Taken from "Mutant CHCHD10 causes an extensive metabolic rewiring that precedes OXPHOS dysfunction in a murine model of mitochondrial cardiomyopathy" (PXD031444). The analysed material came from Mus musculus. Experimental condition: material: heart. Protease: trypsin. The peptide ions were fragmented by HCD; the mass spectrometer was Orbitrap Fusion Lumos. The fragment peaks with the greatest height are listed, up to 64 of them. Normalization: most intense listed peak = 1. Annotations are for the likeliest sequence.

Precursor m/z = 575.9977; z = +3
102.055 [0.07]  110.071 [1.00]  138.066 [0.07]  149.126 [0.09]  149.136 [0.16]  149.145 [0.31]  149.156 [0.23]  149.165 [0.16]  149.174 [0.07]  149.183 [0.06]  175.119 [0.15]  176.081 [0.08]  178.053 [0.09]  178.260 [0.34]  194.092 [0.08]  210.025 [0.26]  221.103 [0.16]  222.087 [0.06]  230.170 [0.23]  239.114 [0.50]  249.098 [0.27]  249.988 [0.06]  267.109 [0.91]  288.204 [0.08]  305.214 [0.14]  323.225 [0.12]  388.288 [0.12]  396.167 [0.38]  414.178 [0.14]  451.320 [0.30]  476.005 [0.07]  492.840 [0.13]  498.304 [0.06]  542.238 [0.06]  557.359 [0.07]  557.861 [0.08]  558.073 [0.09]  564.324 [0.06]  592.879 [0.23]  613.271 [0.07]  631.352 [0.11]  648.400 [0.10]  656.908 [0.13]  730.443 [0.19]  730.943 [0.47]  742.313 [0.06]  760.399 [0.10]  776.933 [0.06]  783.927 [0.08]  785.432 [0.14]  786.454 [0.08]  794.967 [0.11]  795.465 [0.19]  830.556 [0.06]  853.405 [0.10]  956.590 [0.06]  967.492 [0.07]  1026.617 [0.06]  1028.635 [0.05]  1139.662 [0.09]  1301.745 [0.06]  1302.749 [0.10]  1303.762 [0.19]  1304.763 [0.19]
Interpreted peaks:
451.320	y1
492.840	y3 2+
557.359	y4 2+
592.879	y5 2+
656.908	y6 2+
730.443	y7 2+
794.967	y8 2+
267.109	b2
414.178	b3
542.238	b4
613.271	b5
742.313	b6
648.400	y6-NH3 2+
786.454	y8-NH3 2+
249.098	b2-H2O
396.167	b3-H2O
239.114	a2
102.055	imm(E)
110.071	imm(H)
305.214	tag ion
557.861	y4 2+ 13C
795.465	y8 2+ 13C
Possible peptides:
1. HEFQAETK(+304.21)K(+304.21) [0.99]
Mods: a TMTpro tag on K8 and a TMTpro tag on K9 | Molecular formula: C65[13C]14H126N16[15N]4O22 | Mass error: +0.4 ppm | Bonds covered: 7 of 8 | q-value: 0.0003 | From protein: Heat shock protein 75 kDa, mitochondrial (Trap1, Q9CQN1) | Residues: 90-98 | Neutral mass: 1724.971 Da | Stretches of unproven order: T7-K8